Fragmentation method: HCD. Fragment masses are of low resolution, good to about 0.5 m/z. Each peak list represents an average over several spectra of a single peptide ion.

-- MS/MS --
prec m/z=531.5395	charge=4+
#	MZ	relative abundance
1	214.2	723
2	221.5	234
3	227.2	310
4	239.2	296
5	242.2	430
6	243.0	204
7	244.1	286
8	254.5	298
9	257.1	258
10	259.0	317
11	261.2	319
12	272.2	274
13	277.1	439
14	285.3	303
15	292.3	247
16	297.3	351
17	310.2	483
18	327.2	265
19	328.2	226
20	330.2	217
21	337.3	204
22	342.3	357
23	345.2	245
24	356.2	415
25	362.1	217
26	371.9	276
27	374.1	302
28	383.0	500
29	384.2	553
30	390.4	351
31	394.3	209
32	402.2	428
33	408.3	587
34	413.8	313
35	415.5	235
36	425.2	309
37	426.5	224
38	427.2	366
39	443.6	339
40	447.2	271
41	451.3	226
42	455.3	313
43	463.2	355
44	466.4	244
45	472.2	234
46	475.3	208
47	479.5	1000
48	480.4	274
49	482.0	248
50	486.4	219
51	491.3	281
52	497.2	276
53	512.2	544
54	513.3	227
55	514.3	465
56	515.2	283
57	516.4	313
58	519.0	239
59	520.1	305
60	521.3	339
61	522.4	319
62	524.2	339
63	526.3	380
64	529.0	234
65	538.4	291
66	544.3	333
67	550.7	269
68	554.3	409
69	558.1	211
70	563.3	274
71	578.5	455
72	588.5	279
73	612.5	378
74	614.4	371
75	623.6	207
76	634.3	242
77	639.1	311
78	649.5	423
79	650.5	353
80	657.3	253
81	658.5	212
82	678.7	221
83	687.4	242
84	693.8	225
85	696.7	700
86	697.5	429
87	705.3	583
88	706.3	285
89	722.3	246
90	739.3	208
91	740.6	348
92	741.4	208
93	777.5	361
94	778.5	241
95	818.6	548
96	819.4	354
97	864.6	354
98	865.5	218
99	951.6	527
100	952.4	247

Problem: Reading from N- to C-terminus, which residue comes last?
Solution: Lysine, i.e. K.

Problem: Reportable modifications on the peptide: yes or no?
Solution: Yes, namely oxidation on M2 and a heavy SILAC label on L21.

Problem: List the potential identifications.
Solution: {"LM(ox)EEEGILAGISSGAAVAAAL(+6)K": "99%"}

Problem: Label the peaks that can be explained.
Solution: 261.2 (b2); 337.3 (y3); 408.3 (y4); 479.5 (y5); 480.4 (y5 M+1); 578.5 (y6); 649.5 (y7); 705.3 (b6); 706.3 (b6 M+1); 777.5 (y9); 864.6 (y10); 865.5 (y10 M+1); 951.6 (y11); 952.4 (y11 M+1)

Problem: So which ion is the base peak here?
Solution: The peak at m/z 479.5 is y5: the last 5 residues (AAALK), charge 1+.